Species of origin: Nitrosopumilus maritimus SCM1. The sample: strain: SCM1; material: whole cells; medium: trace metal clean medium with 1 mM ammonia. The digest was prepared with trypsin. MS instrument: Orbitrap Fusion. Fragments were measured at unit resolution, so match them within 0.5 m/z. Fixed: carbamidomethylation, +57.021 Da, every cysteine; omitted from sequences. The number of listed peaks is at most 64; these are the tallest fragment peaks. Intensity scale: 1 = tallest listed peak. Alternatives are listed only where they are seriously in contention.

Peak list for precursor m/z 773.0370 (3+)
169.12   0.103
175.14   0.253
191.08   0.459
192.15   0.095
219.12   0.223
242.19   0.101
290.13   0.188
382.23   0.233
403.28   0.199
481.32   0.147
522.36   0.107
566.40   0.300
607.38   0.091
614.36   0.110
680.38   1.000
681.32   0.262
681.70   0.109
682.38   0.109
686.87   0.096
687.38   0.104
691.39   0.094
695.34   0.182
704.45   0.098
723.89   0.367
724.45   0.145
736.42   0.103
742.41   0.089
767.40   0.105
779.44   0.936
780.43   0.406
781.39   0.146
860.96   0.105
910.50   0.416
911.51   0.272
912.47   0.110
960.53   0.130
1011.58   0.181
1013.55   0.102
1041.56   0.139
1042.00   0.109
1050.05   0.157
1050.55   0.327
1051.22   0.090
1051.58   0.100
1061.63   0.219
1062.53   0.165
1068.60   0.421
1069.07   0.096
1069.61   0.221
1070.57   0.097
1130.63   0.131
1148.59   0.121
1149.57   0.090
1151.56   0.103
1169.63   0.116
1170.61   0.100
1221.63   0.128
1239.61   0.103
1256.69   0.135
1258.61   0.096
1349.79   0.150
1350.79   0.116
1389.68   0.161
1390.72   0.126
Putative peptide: AFYVVHNETSTGTMVNYLDR (prob. 0.99)
Molecular formula: C102H153N27O33S
Theoretical neutral mass: 2316.0845 Da
Intensity explained: 66%
Cleavages seen: 15 of 19
From protein: Serine--pyruvate transaminase (Nmar_1731, A9A2V0)
Residues: 130-149
Peak identities: y1 175.14, a2 191.08, b2 219.12, y2 290.13, b3 382.23, y3 403.28, b4 481.32, y4 566.40, y5 680.38, y5 isotope 681.32, b13-H2O++ 695.34, b13++ 704.45, precursor-H2O+++ 767.40, y6 779.44, y6 isotope 780.43, y7 910.50, y7 isotope 911.51, b8 960.53, y8 1011.58, y18++ 1050.05, b9 1061.63, b9 isotope 1062.53, y9 1068.60, b10 1148.59, b10 isotope 1149.57, y10-H2O 1151.56, y10 1169.63, y10 isotope 1170.61, y11-NH3 1239.61, y11 1256.69, b13-H2O 1389.68, b13-H2O isotope 1390.72